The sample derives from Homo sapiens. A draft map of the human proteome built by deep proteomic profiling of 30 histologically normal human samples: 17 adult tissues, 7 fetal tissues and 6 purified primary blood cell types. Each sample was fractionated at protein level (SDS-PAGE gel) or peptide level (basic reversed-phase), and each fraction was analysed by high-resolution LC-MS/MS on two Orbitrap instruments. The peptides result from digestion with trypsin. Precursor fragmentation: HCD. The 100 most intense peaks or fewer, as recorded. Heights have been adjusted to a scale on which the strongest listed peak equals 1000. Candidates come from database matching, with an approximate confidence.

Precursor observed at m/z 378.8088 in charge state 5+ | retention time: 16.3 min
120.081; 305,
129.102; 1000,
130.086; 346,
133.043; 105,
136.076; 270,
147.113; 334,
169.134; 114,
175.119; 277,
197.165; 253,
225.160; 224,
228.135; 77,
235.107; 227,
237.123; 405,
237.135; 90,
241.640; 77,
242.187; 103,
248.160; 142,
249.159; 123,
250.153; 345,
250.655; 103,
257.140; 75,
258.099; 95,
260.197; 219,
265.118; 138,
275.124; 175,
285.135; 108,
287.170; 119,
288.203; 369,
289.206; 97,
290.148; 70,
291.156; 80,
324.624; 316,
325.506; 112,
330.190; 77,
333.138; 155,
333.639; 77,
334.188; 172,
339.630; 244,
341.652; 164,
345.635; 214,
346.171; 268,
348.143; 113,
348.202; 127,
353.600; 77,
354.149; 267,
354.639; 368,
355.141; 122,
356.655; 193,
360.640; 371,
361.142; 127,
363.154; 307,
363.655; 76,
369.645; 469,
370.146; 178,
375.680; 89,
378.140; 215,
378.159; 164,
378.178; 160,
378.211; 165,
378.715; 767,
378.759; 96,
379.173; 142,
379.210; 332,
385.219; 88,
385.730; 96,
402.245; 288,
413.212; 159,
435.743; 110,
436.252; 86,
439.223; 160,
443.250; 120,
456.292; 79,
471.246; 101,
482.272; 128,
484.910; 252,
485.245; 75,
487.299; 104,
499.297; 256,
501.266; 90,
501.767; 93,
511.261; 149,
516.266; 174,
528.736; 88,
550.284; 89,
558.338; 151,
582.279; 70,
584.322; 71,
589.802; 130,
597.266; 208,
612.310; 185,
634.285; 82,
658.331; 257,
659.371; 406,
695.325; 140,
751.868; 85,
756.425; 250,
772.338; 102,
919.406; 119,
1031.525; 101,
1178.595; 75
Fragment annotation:
mz,ion
129.102,y1-H2O
130.086,y1-NH3
147.113,y1
120.081,Imm-F
658.331,y10²⁺
484.910,y11³⁺
225.160,b2-NH3
260.197,y2
516.266,y8²⁺
334.188,internal PVH
439.223,y10³⁺
558.338,b5-NH3
511.261,internal QRPE
589.802,y9²⁺
348.202,b6-NH3²⁺
287.170,b7³⁺
133.043,Imm-C(cam)
242.187,b2
1031.525,y8
471.246,internal PVHH
385.730,y6²⁺
501.266,b12³⁺
550.284,y13³⁺
436.252,y7²⁺
485.245,y11³⁺ isotope
1178.595,y9
Possible sequences:
  KLPVHHFC(cam)TQRPEIK [0.99]
Mods: carbamidomethylation on C8 | Precursor mass error: -0.9 ppm | Share of listed intensity explained: 27% | Bonds covered: 10 of 14 | From protein: Schlafen family member 5 (SLFN5, Q08AF3) | Location: 261-275 | Species: Homo sapiens | Precursor neutral mass: 1889.008 Da | Stretches of unproven order: K1-L2, P3-V4, Q10-P12